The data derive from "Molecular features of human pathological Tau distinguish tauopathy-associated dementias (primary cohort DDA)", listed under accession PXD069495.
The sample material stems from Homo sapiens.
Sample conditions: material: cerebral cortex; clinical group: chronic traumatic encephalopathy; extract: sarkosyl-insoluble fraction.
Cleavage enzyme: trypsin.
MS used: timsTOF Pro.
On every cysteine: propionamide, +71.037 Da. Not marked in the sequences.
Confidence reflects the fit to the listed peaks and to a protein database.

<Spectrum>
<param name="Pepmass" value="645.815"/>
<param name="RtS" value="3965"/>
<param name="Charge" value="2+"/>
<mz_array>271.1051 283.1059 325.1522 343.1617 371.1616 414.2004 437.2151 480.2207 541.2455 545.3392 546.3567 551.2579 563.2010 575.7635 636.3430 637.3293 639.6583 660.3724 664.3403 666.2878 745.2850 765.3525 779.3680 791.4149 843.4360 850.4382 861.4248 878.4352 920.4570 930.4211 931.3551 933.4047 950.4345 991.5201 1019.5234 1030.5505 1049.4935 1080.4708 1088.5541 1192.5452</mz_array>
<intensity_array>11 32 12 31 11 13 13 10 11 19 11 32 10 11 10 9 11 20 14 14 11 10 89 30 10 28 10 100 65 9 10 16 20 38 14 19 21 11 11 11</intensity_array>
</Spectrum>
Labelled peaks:
y7 920.46
a4 343.16
y6 791.41
y5 660.37
y4 545.34
y8 1019.52
y9-H2O 1088.55
b4 371.16
Suggested sequence: SN[Ammonia-loss]SVEMDWVLK
Confidence: 40%
Close rivals: -